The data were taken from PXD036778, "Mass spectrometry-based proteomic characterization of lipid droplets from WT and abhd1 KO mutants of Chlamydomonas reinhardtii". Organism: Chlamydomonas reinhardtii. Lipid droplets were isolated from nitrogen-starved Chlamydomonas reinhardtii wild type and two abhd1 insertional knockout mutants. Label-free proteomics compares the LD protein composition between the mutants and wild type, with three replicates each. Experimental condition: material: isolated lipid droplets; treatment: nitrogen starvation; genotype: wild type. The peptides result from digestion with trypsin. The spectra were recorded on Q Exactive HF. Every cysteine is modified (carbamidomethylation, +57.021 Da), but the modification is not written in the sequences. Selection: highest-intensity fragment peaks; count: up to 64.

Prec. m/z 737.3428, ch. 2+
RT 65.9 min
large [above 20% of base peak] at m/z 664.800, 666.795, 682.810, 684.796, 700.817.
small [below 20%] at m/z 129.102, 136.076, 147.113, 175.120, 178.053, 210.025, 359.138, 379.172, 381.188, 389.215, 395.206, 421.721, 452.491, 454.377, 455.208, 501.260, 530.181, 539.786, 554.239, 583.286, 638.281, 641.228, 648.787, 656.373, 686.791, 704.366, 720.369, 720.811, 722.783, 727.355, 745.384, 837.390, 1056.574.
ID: (pyro)-QGNPNM(ox)IM(ox)ALAGNK, strong
Modified residues: cyclisation to pyroglutamate on the N-terminus, oxidation on M6 and oxidation on M8 | Formula: C60H100N18O21S2 | Monoisotopic mass: 1472.6752 Da | Mass error: -2.8 ppm | Bonds covered: 4 of 13 | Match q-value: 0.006 | Taxon: Chlamydomonas reinhardtii | Observed mass: 1472.671 Da
Peak identities: 147.113 -> y1, 389.215 -> y4, 720.369 -> y7, 641.228 -> b6, 129.102 -> y1-H2O, 656.373 -> y7-CH4SO